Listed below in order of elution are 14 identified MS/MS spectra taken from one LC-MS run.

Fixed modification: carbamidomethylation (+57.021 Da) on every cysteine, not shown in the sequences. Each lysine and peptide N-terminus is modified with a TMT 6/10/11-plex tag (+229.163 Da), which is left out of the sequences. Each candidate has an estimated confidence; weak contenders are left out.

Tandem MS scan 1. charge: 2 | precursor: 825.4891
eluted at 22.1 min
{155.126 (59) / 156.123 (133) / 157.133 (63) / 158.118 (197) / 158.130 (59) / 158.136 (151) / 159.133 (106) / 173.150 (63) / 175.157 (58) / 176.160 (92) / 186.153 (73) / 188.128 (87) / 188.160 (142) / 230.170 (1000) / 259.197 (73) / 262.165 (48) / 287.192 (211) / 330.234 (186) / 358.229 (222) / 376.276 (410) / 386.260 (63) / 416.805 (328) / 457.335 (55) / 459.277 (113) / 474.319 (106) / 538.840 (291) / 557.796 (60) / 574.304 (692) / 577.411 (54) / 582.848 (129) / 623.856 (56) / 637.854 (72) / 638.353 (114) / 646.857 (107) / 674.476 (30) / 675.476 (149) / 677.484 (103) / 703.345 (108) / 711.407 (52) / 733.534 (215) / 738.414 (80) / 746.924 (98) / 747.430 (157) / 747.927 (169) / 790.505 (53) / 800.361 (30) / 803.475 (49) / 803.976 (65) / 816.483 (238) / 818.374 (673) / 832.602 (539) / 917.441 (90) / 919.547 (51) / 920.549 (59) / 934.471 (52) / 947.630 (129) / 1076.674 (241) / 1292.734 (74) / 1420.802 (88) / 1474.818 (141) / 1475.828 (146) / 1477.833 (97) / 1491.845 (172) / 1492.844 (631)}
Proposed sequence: GATDEDVKK, very strong
From protein: DnaJ homolog subfamily B member 4 (Dnajb4, Q9D832); Species: Mus musculus; Precursor neutral mass: 1648.964 Da
Explained peaks: cleaved tag 230.17 | a1 259.20 | b1 287.19 | a2 330.23 | b2 358.23 | y1 376.28 | VK internal 457.34 | b3 459.28 | y4²⁺ 474.32 | y5²⁺ 538.84 | b4 574.30 | b8²⁺ 637.85 | b5 703.35 | y2 733.53 | b6-H2O 800.36 | precursor-H2O²⁺ 816.48 | b6 818.37 | y3 832.60 | b7 917.44 | y4 947.63 | y5 1076.67

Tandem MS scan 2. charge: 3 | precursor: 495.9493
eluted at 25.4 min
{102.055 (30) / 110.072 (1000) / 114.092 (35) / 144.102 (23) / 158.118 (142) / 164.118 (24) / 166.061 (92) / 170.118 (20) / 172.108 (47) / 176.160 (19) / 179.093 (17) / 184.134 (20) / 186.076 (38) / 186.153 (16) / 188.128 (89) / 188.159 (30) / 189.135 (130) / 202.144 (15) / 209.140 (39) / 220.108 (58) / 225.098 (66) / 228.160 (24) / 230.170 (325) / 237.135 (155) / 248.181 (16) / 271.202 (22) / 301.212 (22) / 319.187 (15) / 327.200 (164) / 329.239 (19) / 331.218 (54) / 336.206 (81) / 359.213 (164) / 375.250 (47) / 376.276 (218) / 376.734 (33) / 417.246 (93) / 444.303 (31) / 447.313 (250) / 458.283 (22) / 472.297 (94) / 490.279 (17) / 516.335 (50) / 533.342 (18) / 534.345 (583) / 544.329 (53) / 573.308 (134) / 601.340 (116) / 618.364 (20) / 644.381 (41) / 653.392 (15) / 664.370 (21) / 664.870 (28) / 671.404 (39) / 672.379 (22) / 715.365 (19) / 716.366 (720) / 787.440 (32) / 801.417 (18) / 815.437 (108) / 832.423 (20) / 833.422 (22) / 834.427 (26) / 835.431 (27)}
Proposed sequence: ELEDVHSAK, very strong
From protein: Elongator complex protein 4 (Elp4, Q9ER73); Species: Mus musculus; Precursor neutral mass: 1484.826 Da
Explained peaks: immonium E 102.06 | immonium H 110.07 | VH-CO internal 209.14 | HS internal 225.10 | cleaved tag 230.17 | VH internal 237.14 | y4-H2O²⁺ 327.20 | a1 331.22 | y4²⁺ 336.21 | b1 359.21 | y1 376.28 | y5-H2O²⁺ 376.73 | a2 444.30 | y2 447.31 | b2 472.30 | y3-H2O 516.34 | y3 534.35 | b3 601.34 | y4-H2O 653.39 | y4 671.40 | b4 716.37 | a5 787.44 | b5 815.44

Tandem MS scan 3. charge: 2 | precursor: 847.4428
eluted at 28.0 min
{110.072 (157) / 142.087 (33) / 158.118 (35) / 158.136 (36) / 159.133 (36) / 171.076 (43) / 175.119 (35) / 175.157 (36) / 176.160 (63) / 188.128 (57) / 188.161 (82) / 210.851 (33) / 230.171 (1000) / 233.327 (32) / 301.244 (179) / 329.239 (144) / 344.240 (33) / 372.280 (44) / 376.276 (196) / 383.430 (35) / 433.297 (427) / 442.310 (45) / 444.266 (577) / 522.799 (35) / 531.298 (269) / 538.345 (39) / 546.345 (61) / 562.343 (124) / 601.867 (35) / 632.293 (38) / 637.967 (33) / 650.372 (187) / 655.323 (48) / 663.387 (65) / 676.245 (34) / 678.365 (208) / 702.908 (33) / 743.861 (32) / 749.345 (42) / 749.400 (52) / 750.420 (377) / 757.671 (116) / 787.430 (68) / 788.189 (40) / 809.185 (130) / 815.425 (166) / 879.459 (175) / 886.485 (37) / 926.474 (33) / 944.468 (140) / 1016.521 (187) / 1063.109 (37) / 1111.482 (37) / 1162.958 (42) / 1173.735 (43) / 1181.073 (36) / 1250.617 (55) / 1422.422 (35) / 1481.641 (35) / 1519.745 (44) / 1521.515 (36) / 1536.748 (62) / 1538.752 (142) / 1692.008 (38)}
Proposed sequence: VDSFHESTEGK, very strong
From protein: U4/U6 small nuclear ribonucleoprotein Prp31 (Prpf31, Q8CCF0); Species: Mus musculus; Precursor neutral mass: 1692.871 Da
Explained peaks: immonium H 110.07 | cleaved tag 230.17 | a1 301.24 | b1 329.24 | y1 376.28 | y2 433.30 | b2 444.27 | b3 531.30 | y3 562.34 | a4 650.37 | y4 663.39 | b4 678.37 | y5 750.42 | a5 787.43 | b5 815.43 | y6 879.46 | b6 944.47 | y7 1016.52 | y9 1250.62

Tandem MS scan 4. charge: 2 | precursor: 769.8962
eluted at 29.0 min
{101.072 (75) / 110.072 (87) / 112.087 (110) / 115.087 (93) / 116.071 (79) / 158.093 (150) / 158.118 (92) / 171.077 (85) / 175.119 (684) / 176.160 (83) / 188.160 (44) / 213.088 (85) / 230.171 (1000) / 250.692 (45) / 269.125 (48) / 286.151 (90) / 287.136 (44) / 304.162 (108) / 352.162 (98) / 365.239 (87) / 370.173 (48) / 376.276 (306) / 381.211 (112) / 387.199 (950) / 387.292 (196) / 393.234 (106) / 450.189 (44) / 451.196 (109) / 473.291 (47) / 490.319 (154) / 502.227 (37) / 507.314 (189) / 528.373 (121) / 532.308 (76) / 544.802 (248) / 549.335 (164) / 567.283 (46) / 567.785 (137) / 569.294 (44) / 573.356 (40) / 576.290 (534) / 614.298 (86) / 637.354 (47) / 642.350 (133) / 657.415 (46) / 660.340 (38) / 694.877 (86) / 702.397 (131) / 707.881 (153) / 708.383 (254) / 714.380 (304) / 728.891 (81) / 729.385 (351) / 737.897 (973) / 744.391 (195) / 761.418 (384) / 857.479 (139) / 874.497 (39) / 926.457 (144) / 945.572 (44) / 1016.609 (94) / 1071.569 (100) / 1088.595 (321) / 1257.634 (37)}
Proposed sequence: YRPDLVDM[+15.9949]ER, very strong
From protein: Microtubule-actin cross-linking factor 1, isoforms 1/2/3/4 (Macf1, Q9QXZ0); Species: Mus musculus; Precursor neutral mass: 1537.778 Da
Explained peaks: immonium R-NH3 112.09 | y1-NH3 158.09 | y1 175.12 | cleaved tag 230.17 | y2-H2O 286.15 | y2-NH3 287.14 | y2 304.16 | a1 365.24 | y3-CH4SO 387.20 | b1 393.23 | y3 451.20 | y4-CH4SO 502.23 | b2-NH3 532.31 | b7²⁺ 544.80 | b2 549.34 | y6-CH4SO 714.38 | precursor-CH4SO²⁺ 737.90 | b4-NH3 744.39 | b4 761.42 | b5-NH3 857.48 | b5 874.50 | y8-CH4SO 926.46 | b7-NH3 1071.57 | b7 1088.60

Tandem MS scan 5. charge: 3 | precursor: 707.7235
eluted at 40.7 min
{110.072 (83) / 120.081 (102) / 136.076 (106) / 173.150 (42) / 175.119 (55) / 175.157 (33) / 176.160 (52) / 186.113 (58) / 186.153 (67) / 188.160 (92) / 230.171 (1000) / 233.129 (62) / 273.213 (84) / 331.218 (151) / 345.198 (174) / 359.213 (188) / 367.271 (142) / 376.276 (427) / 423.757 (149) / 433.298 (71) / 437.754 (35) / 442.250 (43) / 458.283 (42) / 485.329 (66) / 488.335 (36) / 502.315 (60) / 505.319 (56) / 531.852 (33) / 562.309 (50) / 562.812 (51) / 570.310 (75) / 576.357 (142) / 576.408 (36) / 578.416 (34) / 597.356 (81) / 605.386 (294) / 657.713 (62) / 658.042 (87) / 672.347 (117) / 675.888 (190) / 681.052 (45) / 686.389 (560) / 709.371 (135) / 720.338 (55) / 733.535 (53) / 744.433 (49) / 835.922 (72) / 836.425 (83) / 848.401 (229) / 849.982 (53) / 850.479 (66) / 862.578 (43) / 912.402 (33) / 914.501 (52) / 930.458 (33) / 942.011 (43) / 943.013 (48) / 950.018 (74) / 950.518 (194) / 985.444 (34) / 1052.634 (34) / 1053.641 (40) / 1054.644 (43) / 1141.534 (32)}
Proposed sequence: EM[+15.9949]QYDFSLEKK, very strong
From protein: Ubiquitin-associated protein 1 (Ubap1, Q8BH48); Species: Mus musculus; Precursor neutral mass: 2120.149 Da
Explained peaks: immonium F 120.08 | immonium Y 136.08 | cleaved tag 230.17 | a1 331.22 | b1 359.21 | y2²⁺ 367.27 | y1 376.28 | b2-CH4SO 442.25 | y4²⁺ 488.34 | y5²⁺ 531.85 | b3-CH4SO 570.31 | y6²⁺ 605.39 | precursor-CH4SO³⁺ 686.39 | y2 733.54 | y8²⁺ 744.43 | b5-CH4SO 848.40 | y3 862.58 | b5 912.40

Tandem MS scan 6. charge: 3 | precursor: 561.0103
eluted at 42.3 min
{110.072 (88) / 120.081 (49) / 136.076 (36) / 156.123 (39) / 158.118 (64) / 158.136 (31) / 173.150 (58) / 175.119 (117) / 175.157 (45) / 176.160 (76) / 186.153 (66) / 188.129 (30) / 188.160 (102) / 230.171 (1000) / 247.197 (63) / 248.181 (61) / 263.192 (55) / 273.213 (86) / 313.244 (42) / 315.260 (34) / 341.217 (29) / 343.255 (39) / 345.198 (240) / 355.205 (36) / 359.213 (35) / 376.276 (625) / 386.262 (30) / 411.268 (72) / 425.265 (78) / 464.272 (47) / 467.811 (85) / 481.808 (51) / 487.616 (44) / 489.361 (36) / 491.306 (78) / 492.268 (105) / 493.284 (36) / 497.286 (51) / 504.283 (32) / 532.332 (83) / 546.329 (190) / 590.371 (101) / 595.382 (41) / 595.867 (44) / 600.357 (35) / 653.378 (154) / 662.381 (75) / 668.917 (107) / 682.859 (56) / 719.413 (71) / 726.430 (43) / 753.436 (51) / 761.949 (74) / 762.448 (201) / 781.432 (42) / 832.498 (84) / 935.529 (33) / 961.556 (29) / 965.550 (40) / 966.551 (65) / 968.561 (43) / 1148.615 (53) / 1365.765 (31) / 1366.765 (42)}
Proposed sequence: DFKLEVDK, very strong
From protein: Filamin A-interacting protein 1-like (Filip1l, Q6P6L0); Species: Mus musculus; Precursor neutral mass: 1680.009 Da
Explained peaks: immonium F 120.08 | cleaved tag 230.17 | b1 345.20 | y1 376.28 | b3²⁺ 425.27 | a2 464.27 | b4²⁺ 481.81 | y2 491.31 | b2 492.27 | b5²⁺ 546.33 | y3 590.37 | y6²⁺ 595.38 | b6²⁺ 595.87 | b7²⁺ 653.38 | y7²⁺ 668.92 | y4 719.41 | y5 832.50

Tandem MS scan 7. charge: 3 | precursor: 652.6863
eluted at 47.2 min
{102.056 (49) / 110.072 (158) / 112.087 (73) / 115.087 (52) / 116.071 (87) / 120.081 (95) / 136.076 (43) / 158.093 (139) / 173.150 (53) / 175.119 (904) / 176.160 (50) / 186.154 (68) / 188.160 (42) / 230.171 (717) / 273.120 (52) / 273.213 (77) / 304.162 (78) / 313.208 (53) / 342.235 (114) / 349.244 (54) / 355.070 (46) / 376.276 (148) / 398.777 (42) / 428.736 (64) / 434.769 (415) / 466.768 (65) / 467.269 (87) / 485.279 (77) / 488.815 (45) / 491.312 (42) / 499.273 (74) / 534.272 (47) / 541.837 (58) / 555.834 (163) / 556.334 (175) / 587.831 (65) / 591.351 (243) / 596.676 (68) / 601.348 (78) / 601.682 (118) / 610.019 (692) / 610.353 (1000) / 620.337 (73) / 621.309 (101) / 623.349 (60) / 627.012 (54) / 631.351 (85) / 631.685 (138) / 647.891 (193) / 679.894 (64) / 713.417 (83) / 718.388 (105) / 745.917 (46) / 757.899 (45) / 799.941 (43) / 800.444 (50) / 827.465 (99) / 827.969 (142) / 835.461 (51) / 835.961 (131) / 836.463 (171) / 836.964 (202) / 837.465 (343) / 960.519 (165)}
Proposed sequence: M[+15.9949]M[+15.9949]KDLEALMLDR, strong
From protein: Phosphoglucomutase-1 (Pgm1, Q9D0F9); Species: Mus musculus; Precursor neutral mass: 1955.037 Da
Explained peaks: immonium E 102.06 | immonium R-NH3 112.09 | y1-NH3 158.09 | y1 175.12 | cleaved tag 230.17 | y2-NH3 273.12 | y4 534.27 | precursor-CH4SO³⁺ 631.35 | precursor-CH4SO³⁺ isotope 631.69 | y6 718.39 | y8 960.52

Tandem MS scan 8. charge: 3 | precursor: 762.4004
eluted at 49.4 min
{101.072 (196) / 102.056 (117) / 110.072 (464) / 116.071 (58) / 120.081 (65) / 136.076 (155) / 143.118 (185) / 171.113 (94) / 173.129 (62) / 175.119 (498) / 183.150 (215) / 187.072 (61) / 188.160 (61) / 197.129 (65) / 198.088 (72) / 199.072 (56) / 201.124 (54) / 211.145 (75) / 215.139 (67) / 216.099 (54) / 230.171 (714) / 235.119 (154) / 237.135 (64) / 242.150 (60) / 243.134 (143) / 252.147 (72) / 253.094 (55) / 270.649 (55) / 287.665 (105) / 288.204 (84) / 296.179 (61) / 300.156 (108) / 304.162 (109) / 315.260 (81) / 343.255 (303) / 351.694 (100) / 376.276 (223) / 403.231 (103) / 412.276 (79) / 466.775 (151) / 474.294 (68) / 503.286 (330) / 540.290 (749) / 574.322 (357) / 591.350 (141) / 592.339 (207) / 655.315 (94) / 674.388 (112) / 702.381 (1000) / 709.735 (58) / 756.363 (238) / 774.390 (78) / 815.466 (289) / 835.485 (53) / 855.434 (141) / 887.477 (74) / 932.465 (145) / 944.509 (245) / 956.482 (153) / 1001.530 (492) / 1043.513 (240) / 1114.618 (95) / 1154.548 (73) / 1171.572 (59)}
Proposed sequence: LCAQLEGLQSTVTDHVER, very strong
From protein: Enhancer of mRNA-decapping protein 4 (Edc4, Q3UJB9); Species: Mus musculus; Precursor neutral mass: 2284.179 Da
Explained peaks: immonium Q 101.07 | immonium E 102.06 | immonium H 110.07 | GL-CO internal 143.12 | GL internal 171.11 | TV-CO internal 173.13 | y1 175.12 | EG internal 187.07 | QS-H2O internal 198.09 | TV internal 201.12 | LE-CO internal 215.14 | QS internal 216.10 | cleaved tag 230.17 | HV internal 237.14 | QL internal 242.15 | LE internal 243.13 | DH internal 253.09 | y4²⁺ 270.65 | LEG internal 300.16 | y2 304.16 | a1 315.26 | b1 343.26 | y3 403.23 | b2 503.29 | y4 540.29 | b3 574.32 | y5 655.32 | a4 674.39 | b4 702.38 | y6 756.36 | b5 815.47 | y7 855.43 | b6 944.51 | y8 956.48 | b7 1001.53 | y9 1043.51 | b8 1114.62 | y10-NH3 1154.55 | y10 1171.57

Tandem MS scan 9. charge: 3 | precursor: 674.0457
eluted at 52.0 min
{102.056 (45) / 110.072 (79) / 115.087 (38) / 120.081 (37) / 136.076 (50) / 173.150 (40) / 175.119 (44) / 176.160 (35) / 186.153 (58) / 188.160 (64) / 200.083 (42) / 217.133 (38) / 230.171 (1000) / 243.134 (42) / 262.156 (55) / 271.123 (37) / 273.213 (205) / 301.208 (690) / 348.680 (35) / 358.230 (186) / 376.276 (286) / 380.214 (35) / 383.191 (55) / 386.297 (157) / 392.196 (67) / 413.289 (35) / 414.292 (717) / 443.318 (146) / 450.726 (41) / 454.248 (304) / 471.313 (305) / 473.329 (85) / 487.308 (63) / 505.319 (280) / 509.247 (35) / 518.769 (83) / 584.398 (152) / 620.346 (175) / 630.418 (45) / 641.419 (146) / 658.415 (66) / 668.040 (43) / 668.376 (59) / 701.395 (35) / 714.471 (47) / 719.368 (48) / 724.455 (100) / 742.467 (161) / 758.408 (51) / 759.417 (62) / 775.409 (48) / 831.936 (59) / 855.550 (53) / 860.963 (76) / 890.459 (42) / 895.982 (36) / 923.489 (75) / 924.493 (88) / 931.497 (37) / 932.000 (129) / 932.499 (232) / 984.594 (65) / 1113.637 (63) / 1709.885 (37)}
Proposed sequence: AGLLGTLEEMRDEK, very strong
From protein: Myosin-4 (Myh4, Q5SX39); Species: Mus musculus; Precursor neutral mass: 2019.115 Da
Explained peaks: immonium E 102.06 | cleaved tag 230.17 | LE internal 243.13 | a1 273.21 | b1 301.21 | b2 358.23 | y1 376.28 | y4-NH3²⁺ 380.21 | a3 443.32 | y5²⁺ 454.25 | b3 471.31 | y2-H2O 487.31 | y2 505.32 | y6²⁺ 518.77 | b4 584.40 | y3 620.35 | b5 641.42 | precursor-H2O³⁺ 668.04 | precursor-H2O³⁺ isotope 668.38 | a6 714.47 | b6-H2O 724.46 | b6 742.47 | b12²⁺ 758.41 | y4-NH3 759.42 | y11²⁺ 775.41 | b7 855.55 | y5-NH3 890.46 | b8 984.59 | b9 1113.64

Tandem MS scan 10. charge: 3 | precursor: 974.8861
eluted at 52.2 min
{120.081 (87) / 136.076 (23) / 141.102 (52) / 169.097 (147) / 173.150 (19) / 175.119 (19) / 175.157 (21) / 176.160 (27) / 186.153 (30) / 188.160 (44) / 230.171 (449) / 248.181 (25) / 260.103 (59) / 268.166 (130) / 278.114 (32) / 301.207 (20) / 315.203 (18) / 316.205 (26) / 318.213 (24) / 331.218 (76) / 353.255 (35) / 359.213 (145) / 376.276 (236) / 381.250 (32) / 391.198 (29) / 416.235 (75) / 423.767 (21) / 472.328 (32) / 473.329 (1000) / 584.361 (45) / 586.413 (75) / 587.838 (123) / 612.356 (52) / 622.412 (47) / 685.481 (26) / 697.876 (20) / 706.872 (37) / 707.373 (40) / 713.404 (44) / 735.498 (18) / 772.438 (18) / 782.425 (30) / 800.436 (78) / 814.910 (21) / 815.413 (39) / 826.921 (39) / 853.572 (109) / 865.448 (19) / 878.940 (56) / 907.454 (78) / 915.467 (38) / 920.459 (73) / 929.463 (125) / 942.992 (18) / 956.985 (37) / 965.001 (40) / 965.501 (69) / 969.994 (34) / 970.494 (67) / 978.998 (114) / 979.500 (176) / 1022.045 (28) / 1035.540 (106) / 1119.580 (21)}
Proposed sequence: EGPVTSPPFRDSEQTVIPAVIPK, very strong
From protein: Serine/threonine-protein kinase WNK1 (Wnk1, P83741); Species: Mus musculus; Precursor neutral mass: 2921.636 Da
Explained peaks: immonium F 120.08 | PA-CO internal 141.10 | PA internal 169.10 | cleaved tag 230.17 | PAV internal 268.17 | a1 331.22 | b1 359.21 | y1 376.28 | VIPA internal 381.25 | b2 416.24 | y2 473.33 | a4 584.36 | y3 586.41 | b4 612.36 | y4 685.48 | b11²⁺ 706.87 | b11²⁺ isotope 707.37 | b5 713.40 | a6 772.44 | b6-H2O 782.43 | b6 800.44 | b13²⁺ 814.91 | b13²⁺ isotope 815.41 | y6 853.57 | b14²⁺ 878.94 | b15-H2O²⁺ 920.46 | b15²⁺ 929.46 | b16-H2O²⁺ 969.99 | b16-NH3²⁺ 970.49 | b16²⁺ 979.00 | b16²⁺ isotope 979.50 | b17²⁺ 1035.54 | b19²⁺ 1119.58

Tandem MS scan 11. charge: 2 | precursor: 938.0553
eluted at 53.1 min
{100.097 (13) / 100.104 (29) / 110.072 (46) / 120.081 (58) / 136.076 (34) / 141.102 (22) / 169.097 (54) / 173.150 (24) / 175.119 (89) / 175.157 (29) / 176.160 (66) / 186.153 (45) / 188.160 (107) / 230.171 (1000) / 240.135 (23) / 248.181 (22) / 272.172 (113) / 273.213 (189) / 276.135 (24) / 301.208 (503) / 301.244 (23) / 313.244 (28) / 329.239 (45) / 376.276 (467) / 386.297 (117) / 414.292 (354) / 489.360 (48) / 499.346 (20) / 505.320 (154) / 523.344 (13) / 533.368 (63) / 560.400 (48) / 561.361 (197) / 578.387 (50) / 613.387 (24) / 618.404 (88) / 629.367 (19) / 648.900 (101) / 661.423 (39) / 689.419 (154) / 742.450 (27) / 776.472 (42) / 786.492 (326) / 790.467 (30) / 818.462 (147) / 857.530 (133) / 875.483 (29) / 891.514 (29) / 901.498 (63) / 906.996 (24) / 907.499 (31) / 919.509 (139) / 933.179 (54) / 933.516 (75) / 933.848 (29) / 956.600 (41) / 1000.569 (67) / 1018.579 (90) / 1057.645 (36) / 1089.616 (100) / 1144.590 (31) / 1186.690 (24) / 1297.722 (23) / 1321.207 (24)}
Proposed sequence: ALFQETVAPAIEK, very strong
From protein: Large ribosomal subunit protein mL41 (Mrpl41, Q9CQN7); Species: Mus musculus; Precursor neutral mass: 1874.096 Da
Explained peaks: immonium F 120.08 | AP-CO internal 141.10 | AP internal 169.10 | cleaved tag 230.17 | APA internal 240.14 | a1 273.21 | FQ internal 276.14 | b1 301.21 | y1 376.28 | a2 386.30 | b2 414.29 | y2 505.32 | a3 533.37 | b3 561.36 | y3 618.40 | a4 661.42 | b4 689.42 | y5 786.49 | a5 790.47 | b5 818.46 | y6 857.53 | a6 891.51 | b6-H2O 901.50 | b6 919.51 | y7 956.60 | b7-H2O 1000.57 | b7 1018.58 | y8 1057.65 | b8 1089.62 | y10-NH3 1297.72

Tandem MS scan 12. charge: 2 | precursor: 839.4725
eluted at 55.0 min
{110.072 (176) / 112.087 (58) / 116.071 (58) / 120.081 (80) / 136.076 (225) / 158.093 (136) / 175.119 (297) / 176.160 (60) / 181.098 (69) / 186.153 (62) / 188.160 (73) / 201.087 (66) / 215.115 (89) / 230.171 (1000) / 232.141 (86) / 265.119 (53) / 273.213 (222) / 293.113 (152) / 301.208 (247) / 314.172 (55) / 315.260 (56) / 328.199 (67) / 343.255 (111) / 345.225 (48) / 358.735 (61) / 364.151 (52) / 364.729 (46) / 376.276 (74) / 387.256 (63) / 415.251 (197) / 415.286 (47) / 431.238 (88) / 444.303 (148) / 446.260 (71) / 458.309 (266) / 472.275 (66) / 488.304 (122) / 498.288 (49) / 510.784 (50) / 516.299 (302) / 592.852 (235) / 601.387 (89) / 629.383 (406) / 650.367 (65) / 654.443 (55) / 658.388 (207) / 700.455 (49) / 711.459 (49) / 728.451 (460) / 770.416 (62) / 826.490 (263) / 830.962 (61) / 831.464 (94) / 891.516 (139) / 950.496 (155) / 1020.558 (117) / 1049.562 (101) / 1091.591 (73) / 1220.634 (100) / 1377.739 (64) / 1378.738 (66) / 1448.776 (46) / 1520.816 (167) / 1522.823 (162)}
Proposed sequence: ANTLVYEAELLGR, very strong
From protein: DENN domain-containing protein 4B (Dennd4b, Q3U1Y4); Species: Mus musculus; Precursor neutral mass: 1676.930 Da
Explained peaks: immonium R-NH3 112.09 | immonium Y 136.08 | y1-NH3 158.09 | y1 175.12 | EA internal 201.09 | y2-NH3 215.12 | cleaved tag 230.17 | y2 232.14 | YE-CO internal 265.12 | a1 273.21 | YE internal 293.11 | b1 301.21 | AEL internal 314.17 | y3-NH3 328.20 | y3 345.23 | YEA internal 364.15 | a2 387.26 | b2 415.25 | y4 458.31 | a3 488.30 | b3-H2O 498.29 | b3 516.30 | a4 601.39 | b4 629.38 | y6 658.39 | a5 700.46 | b5 728.45 | precursor-NH3²⁺ 830.96 | precursor-NH3²⁺ isotope 831.46 | b6 891.52 | y8 950.50 | b7 1020.56 | y9 1049.56 | b8 1091.59 | b9 1220.63 | y12 1377.74 | y12 isotope 1378.74

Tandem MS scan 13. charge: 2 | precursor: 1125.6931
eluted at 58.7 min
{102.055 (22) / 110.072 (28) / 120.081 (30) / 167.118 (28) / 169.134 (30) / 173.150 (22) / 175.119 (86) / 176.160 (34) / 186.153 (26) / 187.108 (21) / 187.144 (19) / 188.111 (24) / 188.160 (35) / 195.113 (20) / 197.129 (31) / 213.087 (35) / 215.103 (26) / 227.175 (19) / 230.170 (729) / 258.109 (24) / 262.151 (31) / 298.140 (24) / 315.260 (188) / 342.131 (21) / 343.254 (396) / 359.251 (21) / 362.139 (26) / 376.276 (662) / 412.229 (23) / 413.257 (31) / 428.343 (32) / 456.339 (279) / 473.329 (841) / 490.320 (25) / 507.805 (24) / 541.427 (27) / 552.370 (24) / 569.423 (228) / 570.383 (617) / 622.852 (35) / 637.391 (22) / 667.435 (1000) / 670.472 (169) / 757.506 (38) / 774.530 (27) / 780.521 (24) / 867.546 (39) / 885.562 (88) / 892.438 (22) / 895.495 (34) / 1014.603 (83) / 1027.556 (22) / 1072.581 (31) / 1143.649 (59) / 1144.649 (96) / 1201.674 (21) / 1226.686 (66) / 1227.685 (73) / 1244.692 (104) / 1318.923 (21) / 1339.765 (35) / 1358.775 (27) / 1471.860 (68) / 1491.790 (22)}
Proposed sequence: LLLTSQEETILLPPPK, very strong
From protein: Pentatricopeptide repeat-containing protein 1, mitochondrial (Ptcd1, Q8C2E4); Species: Mus musculus; Precursor neutral mass: 2249.372 Da
Explained peaks: immonium E 102.06 | PP-CO internal 167.12 | PP internal 195.11 | LL internal 227.18 | cleaved tag 230.17 | QE internal 258.11 | a1 315.26 | b1 343.25 | y1-NH3 359.25 | y1 376.28 | a2 428.34 | b2 456.34 | y2 473.33 | a3 541.43 | y3-H2O 552.37 | b3 569.42 | y3 570.38 | y4 667.44 | b4 670.47 | b5 757.51 | y5 780.52 | b6-H2O 867.55 | b6 885.56 | b7 1014.60 | b8 1143.65 | b9-H2O 1226.69 | b9-H2O isotope 1227.69 | b9 1244.69 | b10-H2O 1339.77

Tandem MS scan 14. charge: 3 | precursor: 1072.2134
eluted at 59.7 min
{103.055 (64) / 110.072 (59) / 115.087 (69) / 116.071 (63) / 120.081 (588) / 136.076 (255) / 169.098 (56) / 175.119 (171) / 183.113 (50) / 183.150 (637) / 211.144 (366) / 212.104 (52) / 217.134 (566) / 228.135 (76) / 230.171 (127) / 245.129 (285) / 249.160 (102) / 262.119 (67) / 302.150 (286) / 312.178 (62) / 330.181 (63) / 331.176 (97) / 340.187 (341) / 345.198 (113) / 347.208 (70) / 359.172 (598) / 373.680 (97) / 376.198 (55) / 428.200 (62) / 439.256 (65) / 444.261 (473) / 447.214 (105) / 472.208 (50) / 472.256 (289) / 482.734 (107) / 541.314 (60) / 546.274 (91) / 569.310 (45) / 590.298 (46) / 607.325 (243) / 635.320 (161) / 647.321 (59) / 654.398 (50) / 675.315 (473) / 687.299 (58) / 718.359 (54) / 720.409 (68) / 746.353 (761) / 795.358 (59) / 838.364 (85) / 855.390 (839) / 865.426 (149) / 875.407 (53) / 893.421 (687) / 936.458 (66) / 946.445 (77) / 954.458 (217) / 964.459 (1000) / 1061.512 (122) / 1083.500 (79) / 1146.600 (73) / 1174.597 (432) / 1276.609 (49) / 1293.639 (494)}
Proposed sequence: DSGGEAFAPIPFGGIYLPLEVPASQCHR, very strong
From protein: OTU domain-containing protein 7B (Otud7b, B2RUR8); Species: Mus musculus; Precursor neutral mass: 3213.618 Da
Explained peaks: immonium H 110.07 | immonium F 120.08 | immonium Y 136.08 | AP internal 169.10 | y1 175.12 | PI-CO internal 183.15 | PI internal 211.14 | PF-CO internal 217.13 | GGI internal 228.14 | cleaved tag 230.17 | PF internal 245.13 | FGG internal 262.12 | PFG internal 302.15 | y2 312.18 | PLE internal 340.19 | b1 345.20 | PFGG internal 359.17 | y7²⁺ 428.20 | PLEV internal 439.26 | y3 472.21 | PFGGI internal 472.26 | b4 546.27 | PIPFGG internal 569.31 | PFGGIY internal 635.32 | y11²⁺ 647.32 | b5 675.32 | y5 687.30 | a6 718.36 | b6 746.35 | y7-NH3 838.36 | y7 855.39 | a7 865.43 | b7-H2O 875.41 | b7 893.42 | a8 936.46 | b8-H2O 946.45 | y8 954.46 | b8 964.46 | b9 1061.51 | y9 1083.50 | a10 1146.60 | b10 1174.60 | y11-NH3 1276.61 | y11 1293.64

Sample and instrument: The sample is from Mus musculus. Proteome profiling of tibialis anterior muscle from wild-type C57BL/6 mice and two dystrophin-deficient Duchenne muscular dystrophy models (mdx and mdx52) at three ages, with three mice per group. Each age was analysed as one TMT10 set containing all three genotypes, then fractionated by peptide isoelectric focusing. Experimental condition: strain: C57BL/6 background; material: tibialis anterior muscle; health: mixed: healthy and Duchenne muscular dystrophy models; time: 16 weeks of age; multiplexed genotypes: wild type, mdx, mdx52 (3 mice each); fraction: IEF fraction 56. Peptides were generated by digestion with trypsin. The measurements used Q Exactive as the mass spectrometer and HCD for fragmentation.